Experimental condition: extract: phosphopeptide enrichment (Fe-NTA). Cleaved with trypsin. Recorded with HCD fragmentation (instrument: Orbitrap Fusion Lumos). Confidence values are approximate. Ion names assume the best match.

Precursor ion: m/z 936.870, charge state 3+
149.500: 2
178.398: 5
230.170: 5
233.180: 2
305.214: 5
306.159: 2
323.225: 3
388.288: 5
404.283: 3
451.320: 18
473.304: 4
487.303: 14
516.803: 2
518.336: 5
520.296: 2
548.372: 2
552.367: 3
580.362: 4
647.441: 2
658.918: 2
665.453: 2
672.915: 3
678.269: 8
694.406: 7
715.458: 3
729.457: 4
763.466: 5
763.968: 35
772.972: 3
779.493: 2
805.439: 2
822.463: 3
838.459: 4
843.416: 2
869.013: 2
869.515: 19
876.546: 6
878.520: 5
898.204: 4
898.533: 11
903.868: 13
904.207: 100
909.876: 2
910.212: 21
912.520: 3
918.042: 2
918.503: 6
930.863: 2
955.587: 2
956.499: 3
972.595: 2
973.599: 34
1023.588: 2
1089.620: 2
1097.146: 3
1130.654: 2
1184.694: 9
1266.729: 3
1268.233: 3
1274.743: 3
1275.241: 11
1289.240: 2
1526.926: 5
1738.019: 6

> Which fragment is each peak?
* 451.320 = y1
* 552.367 = y2
* 665.453 = y3
* 779.493 = y4
* 876.546 = y5
* 973.599 = y6
* 487.303 = y6++
* 1184.694 = y8
* 518.336 = b2
* 912.520 = b6
* 672.915 = b7++
* 729.457 = b8++
* 918.503 = b11++
* 647.441 = y3-H2O
* 955.587 = y6-H2O
* 1097.146 = y15-H3PO4++
* 1526.926 = b9-H3PO4
* 763.968 = b9-H3PO4++
* 1738.019 = b11-H3PO4
* 869.515 = b11-H3PO4++
* 918.042 = b12-H3PO4++
* 1023.588 = b14-H3PO4++
* 1130.654 = b16-H3PO4++
* 904.207 = precursor-H3PO4+++
* 930.863 = precursor-H2O+++
* 305.214 = whole tag

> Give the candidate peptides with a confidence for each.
{"[+304.2071]-GRPPAEK[+304.2071]LS[+79.9663]PNPPNLTK[+304.2071]": "confident, 99%"}

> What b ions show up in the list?
b2, b6, b7, b8 and b11.

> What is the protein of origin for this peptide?
SWI/SNF-related matrix-associated actin-dependent regulator of chromatin subfamily A member 4 (SMARCA4, P51532), residues 1444 to 1460.

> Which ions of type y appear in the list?
y1, y2, y3, y4, y5, y6 and y8.